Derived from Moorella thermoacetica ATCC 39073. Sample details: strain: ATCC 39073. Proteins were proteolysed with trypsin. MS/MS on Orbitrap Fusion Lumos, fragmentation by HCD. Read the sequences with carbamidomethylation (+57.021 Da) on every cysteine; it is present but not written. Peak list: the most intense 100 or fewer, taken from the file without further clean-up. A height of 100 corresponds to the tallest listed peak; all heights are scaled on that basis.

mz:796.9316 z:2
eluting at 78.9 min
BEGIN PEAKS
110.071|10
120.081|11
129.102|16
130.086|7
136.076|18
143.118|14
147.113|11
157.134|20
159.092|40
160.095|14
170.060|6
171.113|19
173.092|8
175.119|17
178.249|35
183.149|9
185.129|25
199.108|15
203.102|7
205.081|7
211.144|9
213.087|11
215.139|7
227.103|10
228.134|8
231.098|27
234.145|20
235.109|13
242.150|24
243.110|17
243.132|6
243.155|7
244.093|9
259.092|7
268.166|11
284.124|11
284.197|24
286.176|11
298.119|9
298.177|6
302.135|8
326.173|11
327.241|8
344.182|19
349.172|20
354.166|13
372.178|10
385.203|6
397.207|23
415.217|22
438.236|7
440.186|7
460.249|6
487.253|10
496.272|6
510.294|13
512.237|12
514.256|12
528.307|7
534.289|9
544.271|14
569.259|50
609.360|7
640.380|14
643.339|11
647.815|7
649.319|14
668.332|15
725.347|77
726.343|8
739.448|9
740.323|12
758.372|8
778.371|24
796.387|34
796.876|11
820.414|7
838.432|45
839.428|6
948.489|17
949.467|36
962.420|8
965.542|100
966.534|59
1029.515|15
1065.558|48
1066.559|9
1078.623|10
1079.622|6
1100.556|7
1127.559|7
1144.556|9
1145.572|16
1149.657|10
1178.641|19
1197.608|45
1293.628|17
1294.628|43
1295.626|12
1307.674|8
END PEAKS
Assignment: LATELVQLGVGYDSK
Assignment confidence: very strong, 99%
Chemical formula: C71H117N17O24 | Calculated monoisotopic mass: 1591.8457 Da | Precursor mass error: +1.8 ppm | Explained intensity: 38% | Bond coverage: 12 of 14 | Measured neutral mass: 1591.849 Da | Residues whose order the peaks leave open: L1-A2, V6-Q7
Annotation:
147.113 → y1 +K
234.145 → y2 +S
349.172 → y3 +D
512.237 → y4 +Y
569.259 → y5 +G
668.332 → y6 +V
725.347 → y7 +G
838.432 → y8 +L
1065.558 → y10 +VQ
1178.641 → y11 +L
1307.674 → y12 +E
185.129 → b2 +LA
286.176 → b3 +T
415.217 → b4 +E
528.307 → b5 +L
129.102 → y1-H2O
130.086 → y1-NH3
820.414 → y8-H2O
948.489 → y9-H2O
949.467 → y9-NH3
268.166 → b3-H2O
397.207 → b4-H2O
510.294 → b5-H2O
609.360 → b6-H2O
157.134 → a2
284.124 → int(ATE-H2O)
302.135 → int(ATE)
326.173 → int(TEL-H2O)
344.182 → int(TEL)
136.076 → immonium Y
839.428 → y8 13C
1066.559 → y10 13C
Probably co-isolated: EELAAIPEVPASPLR (2+, m/z 796.44): y1 175.119, b2 259.092, b3 372.178, y6 640.380, y7 739.448, y9 965.542, y10 1078.623, y11 1149.657